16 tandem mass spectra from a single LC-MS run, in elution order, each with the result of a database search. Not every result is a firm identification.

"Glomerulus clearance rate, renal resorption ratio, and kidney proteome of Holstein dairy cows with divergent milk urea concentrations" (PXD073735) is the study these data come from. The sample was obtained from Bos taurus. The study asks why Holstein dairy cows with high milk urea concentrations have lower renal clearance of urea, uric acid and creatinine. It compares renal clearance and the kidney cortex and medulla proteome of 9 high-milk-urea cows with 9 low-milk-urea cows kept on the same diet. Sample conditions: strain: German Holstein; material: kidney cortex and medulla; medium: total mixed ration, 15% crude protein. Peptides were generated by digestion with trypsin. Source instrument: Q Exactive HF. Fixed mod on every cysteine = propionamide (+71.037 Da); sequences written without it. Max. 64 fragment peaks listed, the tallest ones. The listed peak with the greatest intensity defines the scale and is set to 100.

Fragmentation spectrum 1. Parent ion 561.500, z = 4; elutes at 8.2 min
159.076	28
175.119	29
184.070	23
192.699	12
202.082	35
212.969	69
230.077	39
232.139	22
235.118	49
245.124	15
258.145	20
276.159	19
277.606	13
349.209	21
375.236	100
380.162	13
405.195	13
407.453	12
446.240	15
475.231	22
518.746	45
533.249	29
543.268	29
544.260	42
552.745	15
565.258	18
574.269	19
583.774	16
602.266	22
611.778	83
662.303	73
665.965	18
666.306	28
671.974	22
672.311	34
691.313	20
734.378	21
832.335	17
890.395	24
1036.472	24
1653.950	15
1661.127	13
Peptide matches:
- NDPHSGPGSATGESSQNSKEEK, probable
Bonds covered: 8 of 21
Protein: Cordon-bleu WH2 repeat protein like 1 (COBLL1, A0A3Q1NNE9)
Peak identities: y2 +EK = 276.159 | y3 +E = 405.195 | y8++ = 475.231 | y9 +S = 1036.472 | y9++ = 518.746 | y11++ +GE = 611.778 | y12++ +T = 662.303 | y18++ = 890.395 | y20+++ +PH = 671.974 | b2 +ND = 230.077 | y2-H2O = 258.145 | y10-H2O++ = 574.269 | a2 = 202.082 | y20+++ isotope = 672.311

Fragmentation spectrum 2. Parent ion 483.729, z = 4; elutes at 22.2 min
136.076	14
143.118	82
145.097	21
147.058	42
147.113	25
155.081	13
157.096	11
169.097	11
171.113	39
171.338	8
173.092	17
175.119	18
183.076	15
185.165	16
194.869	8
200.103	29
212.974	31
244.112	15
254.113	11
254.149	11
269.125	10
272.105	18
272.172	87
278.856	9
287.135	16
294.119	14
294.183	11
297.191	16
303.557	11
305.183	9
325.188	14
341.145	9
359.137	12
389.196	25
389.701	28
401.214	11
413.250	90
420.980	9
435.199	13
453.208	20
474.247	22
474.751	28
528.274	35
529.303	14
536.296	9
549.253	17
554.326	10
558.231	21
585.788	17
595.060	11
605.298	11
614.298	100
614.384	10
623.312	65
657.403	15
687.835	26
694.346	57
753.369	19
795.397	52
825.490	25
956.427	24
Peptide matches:
- AQSPCFGDDDPAKKEPR, confident
Bonds covered: 12 of 16
Protein: Secernin-1 (SCRN1, P83939)
Peak identities: y1 +R = 175.119 | y2 +P = 272.172 | y3 +E = 401.214 | y4 +K = 529.303 | y5 +K = 657.403 | y7 +PA = 825.490 | y7++ = 413.250 | y9++ +DD = 528.274 | y10++ +D = 585.788 | y11++ +G = 614.298 | y12++ +F = 687.835 | y14+++ +PC = 549.253 | b2 +AQ = 200.103 | b3 +S = 287.135 | b5 +PC = 558.231 | y11-H2O++ = 605.298 | b2-NH3 = 183.076 | b3-H2O = 269.125 | int. PAK = 297.191 | int. SPC = 359.137 | int. PAKKE = 554.326

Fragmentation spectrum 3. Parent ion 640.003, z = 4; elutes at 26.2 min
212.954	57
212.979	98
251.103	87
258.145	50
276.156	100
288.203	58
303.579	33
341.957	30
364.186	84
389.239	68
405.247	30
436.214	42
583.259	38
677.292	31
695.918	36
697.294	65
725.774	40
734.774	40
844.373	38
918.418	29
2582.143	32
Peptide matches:
- GPPSHGGHM[+15.9949]DDGGYSMNFNM[+15.9949]SSSR, possible
- GPPSHGGHMDDGGYSM[+15.9949]NFNM[+15.9949]SSSR, unlikely
Localization is not certain.
Peak identities under the best match: y4 = 436.214 | y5 +M[+15.9949] = 583.259 | y6 +N = 697.294 | y7 +F = 844.373 | b15++ = 734.774 | b15-H2O++ = 725.774

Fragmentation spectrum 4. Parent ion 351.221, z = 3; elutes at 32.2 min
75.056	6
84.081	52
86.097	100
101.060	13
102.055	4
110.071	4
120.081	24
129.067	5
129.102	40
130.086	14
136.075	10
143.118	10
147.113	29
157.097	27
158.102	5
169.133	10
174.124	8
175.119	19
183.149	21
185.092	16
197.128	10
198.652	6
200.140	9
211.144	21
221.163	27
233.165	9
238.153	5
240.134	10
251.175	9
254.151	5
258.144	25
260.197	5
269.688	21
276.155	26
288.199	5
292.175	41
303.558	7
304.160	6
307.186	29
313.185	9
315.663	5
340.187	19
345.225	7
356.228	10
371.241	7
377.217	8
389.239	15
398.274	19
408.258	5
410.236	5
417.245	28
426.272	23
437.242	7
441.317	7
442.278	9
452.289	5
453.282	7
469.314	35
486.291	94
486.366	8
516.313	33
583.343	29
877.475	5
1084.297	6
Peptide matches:
- AKVGLPPLEK, confident
Bonds covered: 7 of 9
Protein: Trifunctional enzyme subunit beta, mitochondrial (HADHB, O46629)
Peak identities: y1 +K = 147.113 | y2 +E = 276.155 | y3 +L = 389.239 | y4 +P = 486.291 | y5 +P = 583.343 | y5++ = 292.175 | b2 +AK = 200.140 | b4 +VG = 356.228 | b5 +L = 469.314 | y1-H2O = 129.102 | y1-NH3 = 130.086 | y2-H2O = 258.144 | b5-NH3 = 452.289 | a5 = 441.317 | int. VG = 157.097 | int. LP-CO = 183.149 | int. LP = 211.144 | int. PLE = 340.187 | int. KVGL = 398.274 | int. PPLE = 437.242 | imm. K-NH3 = 84.081 | imm. L/I = 86.097 | imm. E = 102.055

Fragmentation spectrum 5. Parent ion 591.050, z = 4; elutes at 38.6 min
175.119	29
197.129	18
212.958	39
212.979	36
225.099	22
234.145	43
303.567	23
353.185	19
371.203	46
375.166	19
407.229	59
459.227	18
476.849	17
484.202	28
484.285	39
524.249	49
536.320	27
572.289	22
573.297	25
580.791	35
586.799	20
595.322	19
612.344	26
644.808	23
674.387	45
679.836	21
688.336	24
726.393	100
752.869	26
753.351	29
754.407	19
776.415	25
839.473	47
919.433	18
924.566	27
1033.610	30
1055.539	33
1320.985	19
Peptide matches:
- EEKDQHGLQLQSEINQLHSK, probable
Bonds covered: 7 of 19
Protein: Early endosome antigen 1 (EEA1, A0AAA9T7M1)
Peak identities: y2 +SK = 234.145 | y3 +H = 371.203 | y4 +L = 484.285 | y5 +Q = 612.344 | y6 +N = 726.393 | y7 +I = 839.473 | y9 +SE = 1055.539 | y5-NH3 = 595.322 | b4-H2O = 484.202 | b6-H2O++ = 375.166 | b8-H2O = 919.433 | b9-H2O++ = 524.249 | b10-H2O++ = 580.791 | b11-H2O++ = 644.808 | b12-H2O++ = 688.336 | b13-NH3++ = 753.351 | precursor-NH3++++ = 586.799 | int. HS = 225.099

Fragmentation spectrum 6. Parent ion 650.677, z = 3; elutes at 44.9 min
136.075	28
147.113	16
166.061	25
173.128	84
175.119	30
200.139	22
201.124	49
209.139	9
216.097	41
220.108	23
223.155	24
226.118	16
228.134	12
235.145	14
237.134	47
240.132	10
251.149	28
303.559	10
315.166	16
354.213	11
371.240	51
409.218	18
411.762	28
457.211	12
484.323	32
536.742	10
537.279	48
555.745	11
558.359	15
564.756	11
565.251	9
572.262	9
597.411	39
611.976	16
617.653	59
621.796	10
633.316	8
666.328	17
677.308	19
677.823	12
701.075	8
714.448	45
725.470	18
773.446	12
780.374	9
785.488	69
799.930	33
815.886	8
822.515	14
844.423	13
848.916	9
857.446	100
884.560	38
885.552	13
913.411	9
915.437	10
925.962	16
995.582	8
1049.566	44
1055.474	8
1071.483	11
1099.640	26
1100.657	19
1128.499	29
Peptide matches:
- VHDERFEASGPQLLPVR, confident
Bonds covered: 11 of 16
Protein: NAD kinase 2, mitochondrial (NADK2, A0A3Q1LR42)
Peak identities: y1 +R = 175.119 | y3 +PV = 371.240 | y4 +L = 484.323 | y5 +L = 597.411 | y6 +Q = 725.470 | y7 +P = 822.515 | y7++ = 411.762 | y14++ = 799.930 | y15++ +D = 857.446 | y16+++ +H = 617.653 | b2 +VH = 237.134 | b7 = 913.411 | b7++ = 457.211 | b9 +AS = 1071.483 | b10 +G = 1128.499 | b10++ = 564.756 | b12++ +PQ = 677.308 | y3-NH3 = 354.213 | b10-H2O++ = 555.745 | a2 = 209.139 | int. ASG = 216.097

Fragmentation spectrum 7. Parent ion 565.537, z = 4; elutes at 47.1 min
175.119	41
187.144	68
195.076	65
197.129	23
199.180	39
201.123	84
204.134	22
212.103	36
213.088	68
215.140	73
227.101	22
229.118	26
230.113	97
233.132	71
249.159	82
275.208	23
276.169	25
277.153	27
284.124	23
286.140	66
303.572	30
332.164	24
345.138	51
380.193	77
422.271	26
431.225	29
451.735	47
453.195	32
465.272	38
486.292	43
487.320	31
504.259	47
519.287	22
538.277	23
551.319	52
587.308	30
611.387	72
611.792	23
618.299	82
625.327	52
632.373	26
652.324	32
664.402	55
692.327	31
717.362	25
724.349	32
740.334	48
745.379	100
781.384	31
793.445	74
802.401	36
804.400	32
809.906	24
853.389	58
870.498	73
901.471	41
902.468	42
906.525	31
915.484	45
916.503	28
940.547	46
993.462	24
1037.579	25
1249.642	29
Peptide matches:
- TQDPAKAPNSPDMLEIEFKK, confident
Bonds covered: 11 of 19
Protein: Argininosuccinate synthase (ASS1, P14568)
Peak identities: y2 +KK = 275.208 | y3 +F = 422.271 | y4 +E = 551.319 | y5 +I = 664.402 | y6 +E = 793.445 | y7 +L = 906.525 | y8 +M = 1037.579 | y8++ = 519.287 | y10 +PD = 1249.642 | y10++ = 625.327 | y14++ = 809.906 | b2 +TQ = 230.113 | b3 +D = 345.138 | b12++ = 611.792 | y12-NH3++ = 717.362 | b2-H2O = 212.103 | b2-NH3 = 213.088 | b10-NH3 = 993.462 | int. DPA = 284.124
Probable second peptide in the scan: IRDLLPANSVNPMTR (3+), giving y1 = 175.119 | y4 = 504.259 | b5 = 611.387 | y5 = 618.299 | y7 = 804.400

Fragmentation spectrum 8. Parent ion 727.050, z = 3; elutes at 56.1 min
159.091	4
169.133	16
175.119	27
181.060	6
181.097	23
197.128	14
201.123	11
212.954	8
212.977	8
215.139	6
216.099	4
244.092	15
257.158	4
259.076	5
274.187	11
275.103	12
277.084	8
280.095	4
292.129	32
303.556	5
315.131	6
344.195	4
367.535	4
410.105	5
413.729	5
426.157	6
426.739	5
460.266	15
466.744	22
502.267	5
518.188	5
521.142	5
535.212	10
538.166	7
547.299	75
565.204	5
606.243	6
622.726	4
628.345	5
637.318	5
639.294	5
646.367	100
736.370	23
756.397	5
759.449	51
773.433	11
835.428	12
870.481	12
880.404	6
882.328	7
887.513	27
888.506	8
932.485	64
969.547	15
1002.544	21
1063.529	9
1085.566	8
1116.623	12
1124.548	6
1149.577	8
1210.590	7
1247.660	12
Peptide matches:
- LPHGPVATPVFMPVGTQATMK, probable
Bonds covered: 7 of 20
Protein: Queuine tRNA-ribosyltransferase catalytic subunit 1 (QTRT1, F1MCU6)
Peak identities: y7 = 736.370 | y8 +V = 835.428 | y9 +P = 932.485 | y9++ = 466.744 | y10 +M = 1063.529 | y11 +F = 1210.590 | b8 = 773.433 | b9 +P = 870.481 | b10 +V = 969.547 | b11 +F = 1116.623 | b12 +M = 1247.660 | y3-H2O++ = 181.097 | b9-H2O++ = 426.739 | int. PVF = 344.195

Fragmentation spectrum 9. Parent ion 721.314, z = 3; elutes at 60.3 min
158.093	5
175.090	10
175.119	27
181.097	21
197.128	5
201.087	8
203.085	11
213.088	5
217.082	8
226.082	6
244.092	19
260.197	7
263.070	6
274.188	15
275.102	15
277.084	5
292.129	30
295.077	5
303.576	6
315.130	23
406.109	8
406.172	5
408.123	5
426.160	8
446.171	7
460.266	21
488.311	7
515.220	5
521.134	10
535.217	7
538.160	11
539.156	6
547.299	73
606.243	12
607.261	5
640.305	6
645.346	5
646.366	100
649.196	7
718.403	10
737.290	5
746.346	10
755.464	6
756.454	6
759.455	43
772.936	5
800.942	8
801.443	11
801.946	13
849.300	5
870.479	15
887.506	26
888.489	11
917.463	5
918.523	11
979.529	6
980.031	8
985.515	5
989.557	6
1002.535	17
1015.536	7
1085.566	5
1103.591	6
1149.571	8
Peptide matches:
- YQNEAMEM[+15.9949]M[+15.9949]DQIVSWVR, probable
- YQNEAM[+15.9949]EMM[+15.9949]DQIVSWVR, unlikely
Localization is not certain.
Bonds covered: 13 of 16
Protein: N-acylglucosamine 2-epimerase (RENBP, Q2KIS1)
Peak identities under the best match: y1 +R = 175.119 | y2 +V = 274.188 | y3 +W = 460.266 | y4 +S = 547.299 | y5 +V = 646.366 | y6 +I = 759.455 | y7 +Q = 887.506 | y8 +D = 1002.535 | y9 +M[+15.9949] = 1149.571 | b2 +YQ = 292.129 | b3 +N = 406.172 | b4 +E = 535.217 | b6 +AM = 737.290 | y1-NH3 = 158.093 | y7-NH3 = 870.479 | y8-NH3 = 985.515 | y9-CH4SO = 1085.566 | b2-NH3 = 275.102 | b7-NH3 = 849.300 | int. AM-CO = 175.090 | int. EA = 201.087 | int. AM = 203.085 | int. NE-H2O = 226.082 | int. NE = 244.092 | int. M[+15.9949]D = 263.070 | int. EM[+15.9949] = 277.084 | int. M[+15.9949]M[+15.9949] = 295.077 | int. NEA = 315.130 | int. MEM[+15.9949] = 408.123 | int. NEAM = 446.171 | int. M[+15.9949]M[+15.9949]DQ = 538.160

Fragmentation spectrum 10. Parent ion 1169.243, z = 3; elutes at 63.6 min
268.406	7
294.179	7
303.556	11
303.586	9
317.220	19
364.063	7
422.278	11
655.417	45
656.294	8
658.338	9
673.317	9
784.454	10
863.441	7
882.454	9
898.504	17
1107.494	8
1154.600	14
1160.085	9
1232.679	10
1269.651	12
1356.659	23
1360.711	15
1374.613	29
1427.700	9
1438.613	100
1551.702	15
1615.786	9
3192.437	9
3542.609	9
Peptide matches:
- KPPVPLDWAEVQSQGEETSASDQQNEPQLGLK, probable
Bonds covered: 12 of 31
Protein: SUMO-activating enzyme subunit 2 (UBA2, A4FV12)
Peak identities: y3 +GLK = 317.220 | y6 +PQL = 655.417 | y7 +E = 784.454 | y8 +N = 898.504 | y10 +QQ = 1154.600 | y11 +D = 1269.651 | y12 +S = 1356.659 | y13 +A = 1427.700 | y15 +TS = 1615.786 | b4 = 422.278 | b11 = 1232.679 | b12 +Q = 1360.711 | int. PPV = 294.179

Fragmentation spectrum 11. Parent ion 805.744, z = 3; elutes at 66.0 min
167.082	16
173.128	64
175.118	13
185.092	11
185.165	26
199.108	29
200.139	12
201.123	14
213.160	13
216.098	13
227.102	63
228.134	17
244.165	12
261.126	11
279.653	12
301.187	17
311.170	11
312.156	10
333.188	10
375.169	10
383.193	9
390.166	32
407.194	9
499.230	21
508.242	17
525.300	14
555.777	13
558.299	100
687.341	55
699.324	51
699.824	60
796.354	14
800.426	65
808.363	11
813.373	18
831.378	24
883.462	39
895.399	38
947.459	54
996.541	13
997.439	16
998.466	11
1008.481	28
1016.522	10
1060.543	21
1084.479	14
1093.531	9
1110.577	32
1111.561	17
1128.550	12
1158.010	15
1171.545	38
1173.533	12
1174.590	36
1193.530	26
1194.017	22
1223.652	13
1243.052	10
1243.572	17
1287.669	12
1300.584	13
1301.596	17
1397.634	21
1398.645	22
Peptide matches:
- QSLADTTNPSLINIM[+15.9949]IEPQGTR, confident
Bonds covered: 11 of 21
Protein: 2-hydroxyacyl-CoA lyase 1 (HACL1, F1MVP8)
Peak identities: y1 +R = 175.118 | y3 +GT = 333.188 | y5 +PQ = 558.299 | y5++ = 279.653 | y6 +E = 687.341 | y7 +I = 800.426 | y8 +M[+15.9949] = 947.459 | y9 +I = 1060.543 | y10 +N = 1174.590 | y11 +I = 1287.669 | b2 +QS = 216.098 | b8 = 831.378 | b11 +PSL = 1128.550 | y8-CH4SO = 883.462 | y9-CH4SO = 996.541 | b3-H2O = 311.170 | b3-NH3 = 312.156 | b4-NH3 = 383.193 | b7-H2O = 699.324 | b8-H2O = 813.373 | a3 = 301.187 | int. NIM[+15.9949] = 375.169 | int. M[+15.9949]IE = 390.166 | int. PSLIN = 525.300
Probable second peptide in the scan: VLPEYLSNWTMEK (2+), giving b2 = 213.160 | y3 = 407.194 | y4 = 508.242 | y6 = 808.363 | y7 = 895.399 | y8 = 1008.481 | y9 = 1171.545 | y10 = 1300.584 | y11 = 1397.634

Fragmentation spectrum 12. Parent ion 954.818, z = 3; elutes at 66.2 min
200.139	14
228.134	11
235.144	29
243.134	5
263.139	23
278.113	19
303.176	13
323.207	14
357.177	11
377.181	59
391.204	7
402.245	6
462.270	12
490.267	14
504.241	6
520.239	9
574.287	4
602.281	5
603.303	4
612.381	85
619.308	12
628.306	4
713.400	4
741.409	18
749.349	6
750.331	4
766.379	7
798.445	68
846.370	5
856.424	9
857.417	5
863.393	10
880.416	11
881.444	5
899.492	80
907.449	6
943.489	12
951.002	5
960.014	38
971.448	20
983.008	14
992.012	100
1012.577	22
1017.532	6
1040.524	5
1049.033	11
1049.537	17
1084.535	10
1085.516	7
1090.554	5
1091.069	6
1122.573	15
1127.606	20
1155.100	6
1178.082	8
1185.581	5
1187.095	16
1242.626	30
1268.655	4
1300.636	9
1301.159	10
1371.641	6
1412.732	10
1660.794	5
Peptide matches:
- VYNIEFNPPKTM[+15.9949]GIDDLTGEPLVQR, confident
Bonds covered: 16 of 24
Protein: GTP:AMP phosphotransferase AK3, mitochondrial (AK3, P08760)
Peak identities: y2 +QR = 303.176 | y3 +V = 402.245 | y5 +PL = 612.381 | y7 +GE = 798.445 | y8 +T = 899.492 | y9 +L = 1012.577 | y10 +D = 1127.606 | y11 +D = 1242.626 | y13 +GI = 1412.732 | y17++ = 943.489 | y18++ +P = 992.012 | y19++ +N = 1049.033 | y20++ +F = 1122.573 | y21++ +E = 1187.095 | y23++ +NI = 1300.636 | b2 +VY = 263.139 | b3 +N = 377.181 | b4 +I = 490.267 | b5 +E = 619.308 | b6 +F = 766.379 | b7 +N = 880.416 | y18-CH4SO++ = 960.014 | y18-H2O++ = 983.008 | y19-NH3++ = 1040.524 | y21-H2O++ = 1178.082 | y23-CH4SO++ = 1268.655 | b5-NH3 = 602.281 | b6-NH3 = 749.349 | b7-NH3 = 863.393 | b10-NH3 = 1185.581 | a2 = 235.144 | a4 = 462.270 | int. NI-CO = 200.139 | int. NI = 228.134 | int. IE = 243.134 | int. YN = 278.113 | int. PPK = 323.207 | int. NIE = 357.177 | int. NIEF = 504.241 | int. YNIE = 520.239 | y19++ isotope = 1049.537

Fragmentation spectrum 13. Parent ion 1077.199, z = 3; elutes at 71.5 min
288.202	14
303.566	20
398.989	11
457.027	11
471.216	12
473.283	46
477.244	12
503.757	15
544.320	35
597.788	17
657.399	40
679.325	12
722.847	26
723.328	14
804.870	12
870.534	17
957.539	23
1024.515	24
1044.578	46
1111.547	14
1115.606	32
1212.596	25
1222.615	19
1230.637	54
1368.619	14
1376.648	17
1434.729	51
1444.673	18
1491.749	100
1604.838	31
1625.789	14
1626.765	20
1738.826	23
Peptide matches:
- RAQGPDGGLTASTYSYLGGFDASSNVLAGQLR, probable
Bonds covered: 15 of 31
Peak identities: y2 +LR = 288.202 | y4 +GQ = 473.283 | y5 +A = 544.320 | y6 +L = 657.399 | y9 +SNV = 957.539 | y10 +S = 1044.578 | y11 +A = 1115.606 | y12 +D = 1230.637 | y14 +GF = 1434.729 | y15 +G = 1491.749 | y16 +L = 1604.838 | b10++ = 477.244 | b11 +A = 1024.515 | b12 +S = 1111.547 | b13 +T = 1212.596 | b17 = 1738.826 | b11-H2O++ = 503.757 | b13-H2O++ = 597.788 | b14-H2O++ = 679.325 | b15-H2O = 1444.673 | b15-H2O++ = 722.847 | b15-NH3++ = 723.328 | b16-NH3++ = 804.870

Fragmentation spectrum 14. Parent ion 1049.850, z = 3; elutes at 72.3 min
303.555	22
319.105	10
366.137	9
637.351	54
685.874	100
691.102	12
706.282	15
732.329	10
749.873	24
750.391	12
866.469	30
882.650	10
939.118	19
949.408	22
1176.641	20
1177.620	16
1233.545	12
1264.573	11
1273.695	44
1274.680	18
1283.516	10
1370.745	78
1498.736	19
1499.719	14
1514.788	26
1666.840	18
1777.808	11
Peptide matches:
- SPGAFDMSGVGGSLAEAVGSPPPAAAPTPTPPTR, possible
Peak identities: y8 = 866.469 | y12 = 1176.641 | y13 +P = 1273.695 | y13++ = 637.351 | y14 +P = 1370.745 | y14++ = 685.874 | y16 +GS = 1514.788 | b7 = 706.282 | b10 +SGV = 949.408 | b20 = 1777.808

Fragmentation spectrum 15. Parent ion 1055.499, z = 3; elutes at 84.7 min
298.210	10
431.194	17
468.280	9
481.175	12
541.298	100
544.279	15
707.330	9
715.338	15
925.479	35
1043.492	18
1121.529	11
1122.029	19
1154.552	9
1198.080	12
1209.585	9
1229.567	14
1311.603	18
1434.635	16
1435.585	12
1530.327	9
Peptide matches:
- ALIDMYSEGVADLGEMIM[+15.9949]HFPLCPPAEK, possible
- ALIDMYSEGVADLGEM[+15.9949]IMHFPLCPPAEK, possible
Localization is not certain.
Protein: Glutathione S-transferase A1 (GSTA1, Q28035)
Peak identities under the best match: y5 = 541.298 | y6 +C = 715.338 | y8 +PL = 925.479 | y10 +HF = 1209.585 | y18++ = 1043.492 | y20++ +GV = 1121.529 | y22++ +SE = 1229.567 | b3 +ALI = 298.210 | b5 +DM = 544.279 | b6 +Y = 707.330 | int. LGEM = 431.194 | y20++ isotope = 1122.029

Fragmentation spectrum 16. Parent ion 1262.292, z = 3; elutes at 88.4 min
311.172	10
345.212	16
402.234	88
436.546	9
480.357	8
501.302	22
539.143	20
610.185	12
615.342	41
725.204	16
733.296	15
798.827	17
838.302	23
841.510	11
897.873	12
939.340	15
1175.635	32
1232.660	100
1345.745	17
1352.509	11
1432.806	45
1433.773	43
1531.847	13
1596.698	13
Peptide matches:
- DM[+15.9949]EM[+15.9949]ADITNESTIISELVQTVSLGGNYLLNVGPTK, probable
Bonds covered: 15 of 34
Protein: Tissue alpha-L-fucosidase (FUCA1, Q2KIM0)
Peak identities: y3 +PTK = 345.212 | y4 +G = 402.234 | y5 +V = 501.302 | y6 +N = 615.342 | y8 +LL = 841.510 | y11 +GNY = 1175.635 | y12 +G = 1232.660 | y13 +L = 1345.745 | y15 +VS = 1531.847 | b4 = 539.143 | b5 +A = 610.185 | b6 +D = 725.204 | b7 +I = 838.302 | b8 +T = 939.340 | b14 = 1596.698 | b12-H2O = 1352.509